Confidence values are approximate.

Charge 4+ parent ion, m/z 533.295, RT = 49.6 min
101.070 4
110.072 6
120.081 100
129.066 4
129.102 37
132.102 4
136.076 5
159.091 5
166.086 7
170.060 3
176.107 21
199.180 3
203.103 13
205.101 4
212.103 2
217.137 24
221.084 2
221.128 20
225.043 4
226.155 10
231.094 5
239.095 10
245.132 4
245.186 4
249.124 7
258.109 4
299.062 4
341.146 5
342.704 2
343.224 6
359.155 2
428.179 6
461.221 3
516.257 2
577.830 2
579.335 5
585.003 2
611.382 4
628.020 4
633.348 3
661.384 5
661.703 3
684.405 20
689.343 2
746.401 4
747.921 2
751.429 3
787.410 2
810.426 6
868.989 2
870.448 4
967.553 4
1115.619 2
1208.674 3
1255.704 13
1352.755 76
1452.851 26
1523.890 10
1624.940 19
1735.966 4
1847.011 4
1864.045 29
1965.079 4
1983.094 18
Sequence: FTEQTAPKIFGGEIKTHIL, probability 99%
Mods: none | Calculated mass: 2129.1521 Da | Share of listed intensity explained: 47% | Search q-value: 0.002 | Protein: Protein disulfide-isomerase (P4hb, P09103) | Taxon: Mus musculus | Measured neutral mass: 2129.151 Da | Residues whose order the peaks leave open: P7-F10, G11-I14, K15-H17
Peak assignments: imm Q = 101.070; imm H = 110.072; imm F = 120.081; y1 = 132.102; a2 = 221.128; internal PK = 226.155; y2 = 245.186; b2 = 249.124; internal EQ = 258.109; internal TEQ-H2O = 341.146; internal TEQ = 359.155; y16+++ = 585.003; y5 = 611.382; y17+++ = 628.020; y18+++ = 661.703; y9 = 967.553; y13 = 1452.851; y14 = 1523.890; y15 = 1624.940; y16-NH3 = 1735.966; y17-H2O = 1864.045; y18-H2O = 1965.079; y18 = 1983.094

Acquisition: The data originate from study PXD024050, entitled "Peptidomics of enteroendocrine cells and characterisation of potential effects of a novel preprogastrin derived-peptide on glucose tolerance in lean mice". The sample comes from Mus musculus. The peptides under study were measured in the absence of a protease digestion step. Data were collected on Q Exactive.